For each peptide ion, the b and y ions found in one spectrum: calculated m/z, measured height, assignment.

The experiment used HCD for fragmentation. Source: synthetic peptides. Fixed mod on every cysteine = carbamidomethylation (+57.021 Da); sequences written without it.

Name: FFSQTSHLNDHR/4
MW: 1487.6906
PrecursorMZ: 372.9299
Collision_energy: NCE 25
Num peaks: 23
156.593 40 y2^2
175.119 150 y1
264.468 20 y6^3
295.144 80 b2
312.178 999 y2
327.162 10 y8^3
327.670 60 y5^2
369.848 10 y9^3
382.176 20 b3
396.199 230 y6^2
398.859 50 y10^3
427.205 60 y3
439.715 190 y7^2
447.881 60 y11^3
490.239 689 y8^2
541.248 230 y4
554.268 190 y9^2
589.267 120 b10^2
597.784 539 y10^2
654.332 230 y5
791.391 60 y6
878.423 50 y7
979.470 30 y8

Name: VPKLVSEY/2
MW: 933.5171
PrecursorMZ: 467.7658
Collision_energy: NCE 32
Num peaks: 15
182.081 999 y1
197.128 80 b2
311.124 30 y2
325.223 120 b3
377.229 10 b7^2
398.156 70 y3
418.232 390 y7^2
438.307 460 b4
497.224 20 y4
537.376 110 b5
610.308 30 y5
624.408 100 b6
738.403 190 y6
753.451 230 b7
835.456 519 y7

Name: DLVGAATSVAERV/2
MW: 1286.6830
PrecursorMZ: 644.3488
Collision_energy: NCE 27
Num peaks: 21
229.118 889 b2
274.187 60 y2
328.187 250 b3
385.208 130 b4
403.230 70 y3
456.245 160 b5
474.267 210 y4
480.759 10 y10^2
527.282 100 b6
530.293 220 y11^2
573.336 130 y5
628.330 40 b7
660.367 280 y6
715.362 20 b8
761.415 470 y7
814.430 30 b9
832.452 490 y8
885.468 10 b10
903.489 170 y9
960.511 999 y10
1059.579 130 y11

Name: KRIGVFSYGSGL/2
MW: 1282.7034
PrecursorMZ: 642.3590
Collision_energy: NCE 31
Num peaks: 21
132.102 480 y1
189.123 999 y2
276.155 410 y3
285.203 130 b2
333.177 250 y4
394.742 60 b7^2
455.309 100 b4
476.274 100 b8^2
496.240 200 y5
504.785 290 b9^2
548.301 300 b10^2
554.377 390 b5
576.812 280 b11^2
583.272 80 y6
701.446 579 b6
788.478 529 b7
951.541 839 b8
1008.562 889 b9
1095.595 310 b10
1152.616 350 b11
1155.616 120 y11

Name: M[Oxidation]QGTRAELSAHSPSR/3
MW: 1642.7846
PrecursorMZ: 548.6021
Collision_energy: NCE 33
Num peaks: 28
175.119 100 y1
276.101 100 b2
292.151 588 y5^2
327.670 122 y6^2
359.204 455 y3
371.186 144 y7^2
395.679 89 b7^2
427.728 155 y8^2
446.236 977 y4
452.221 89 b8^2
495.737 67 b9^2
527.767 44 y10^2
531.256 78 b10^2
583.295 477 y5
590.271 33 b5
599.785 89 b11^2
643.301 89 b12^2
654.332 233 y6
656.342 67 y12^2
684.853 999 y13^2
691.828 22 b13^2
741.364 244 y7
748.882 211 y14^2
790.351 189 b7
854.448 33 y8
903.435 78 b8
990.467 89 b9
1061.504 366 b10

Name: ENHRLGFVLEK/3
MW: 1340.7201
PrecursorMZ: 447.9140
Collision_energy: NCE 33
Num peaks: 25
147.113 999 y1
244.093 56 b2
244.658 22 y4^2
269.130 67 b4^2
276.155 370 y2
325.672 22 b5^2
354.183 112 b6^2
381.152 34 b3
389.239 348 y3
427.717 460 b7^2
477.251 449 b8^2
481.295 202 y8^2
488.308 168 y4
533.793 123 b9^2
537.253 79 b4
549.825 438 y9^2
598.315 79 b10^2
606.846 123 y10^2
635.376 79 y5
692.398 123 y6
707.358 79 b6
805.482 56 y7
854.427 292 b7
953.495 326 b8
1066.579 67 b9

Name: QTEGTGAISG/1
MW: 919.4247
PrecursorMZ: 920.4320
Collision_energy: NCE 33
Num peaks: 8
230.114 999 b2
276.155 230 y3
359.156 269 b3
416.178 692 b4
517.225 461 b5
574.247 384 b6
645.284 768 b7
758.368 346 b8

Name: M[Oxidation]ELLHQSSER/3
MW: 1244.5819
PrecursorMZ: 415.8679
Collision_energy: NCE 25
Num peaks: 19
175.119 130 y1
196.100 20 y3^2
239.616 20 y4^2
277.085 140 b2
303.646 130 y5^2
304.162 80 y2
320.660 70 b5^2
372.175 929 y6^2
384.689 50 b6^2
390.169 130 b3
391.194 250 y3
428.717 999 y7^2
478.226 649 y4
485.259 739 y8^2
503.253 70 b4
549.781 340 y9^2
606.284 589 y5
640.312 60 b5
743.343 170 y6

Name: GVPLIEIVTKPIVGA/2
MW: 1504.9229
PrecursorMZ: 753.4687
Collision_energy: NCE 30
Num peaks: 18
147.076 260 y2
157.097 180 b2
246.145 260 y3
254.150 340 b3
367.234 400 b4
456.282 719 y5
480.318 390 b5
584.377 480 y6
609.361 270 b6
675.424 999 y13^2
685.424 789 y7
722.445 330 b7
784.493 879 y8
821.513 170 b8
897.577 529 y9
1026.619 809 y10
1139.703 380 y11
1260.793 160 b12

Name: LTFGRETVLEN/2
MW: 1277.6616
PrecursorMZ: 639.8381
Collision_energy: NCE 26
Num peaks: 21
133.061 509 y1
215.139 230 b2
262.103 280 y2
375.187 210 y3
403.214 30 b7^2
452.748 120 b8^2
474.256 20 y4
509.290 90 b9^2
532.772 60 y9^2
573.811 110 b10^2
575.330 30 b5
583.296 20 y10^2
704.373 40 b6
805.420 130 b7
860.447 80 y7
904.489 879 b8
917.469 110 y8
1017.573 999 b9
1064.537 300 y9
1146.615 599 b10
1165.585 70 y10

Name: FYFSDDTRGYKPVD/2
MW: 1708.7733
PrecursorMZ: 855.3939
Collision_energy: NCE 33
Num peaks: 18
233.113 120 y2
311.139 769 b2
330.166 999 y3
458.207 40 b3
458.261 100 y4
468.251 50 y8^2
545.239 40 b4
626.794 50 y11^2
700.328 240 y12^2
739.341 170 b12^2
781.860 110 y13^2
788.875 40 b13^2
935.495 280 y8
1050.521 150 y9
1165.548 110 y10
1252.580 410 y11
1380.622 689 b11
1399.649 400 y12

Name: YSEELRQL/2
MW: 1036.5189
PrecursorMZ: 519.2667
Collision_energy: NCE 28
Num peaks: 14
132.102 60 y1
251.103 280 b2
260.160 10 y2
380.145 20 b3
416.262 180 y3
437.735 10 y7^2
453.719 30 b7^2
509.188 30 b4
529.346 320 y4
658.388 410 y5
778.373 70 b6
787.431 909 y6
874.463 999 y7
906.432 40 b7

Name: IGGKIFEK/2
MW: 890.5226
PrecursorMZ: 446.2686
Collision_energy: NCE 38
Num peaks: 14
147.113 909 y1
171.113 260 b2
276.155 330 y2
332.705 40 y5^2
356.229 839 b4
361.216 80 y6^2
389.727 280 y7^2
423.224 999 y3
469.313 70 b5
536.308 509 y4
616.382 50 b6
664.403 90 y5
721.424 140 y6
778.446 919 y7

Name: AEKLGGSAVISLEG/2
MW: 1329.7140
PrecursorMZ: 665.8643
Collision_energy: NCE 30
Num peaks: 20
201.087 305 b2
205.082 525 y2
318.166 254 y3
329.182 135 b3
357.693 102 b8^2
405.198 186 y4
407.227 322 b9^2
442.266 220 b4
463.769 203 b10^2
499.287 119 b5
507.285 390 b11^2
518.282 119 y5
556.309 102 b6
643.341 237 b7
714.378 525 b8
813.446 999 b9
926.531 745 b10
1013.563 423 b11
1126.647 152 b12
1130.642 186 y12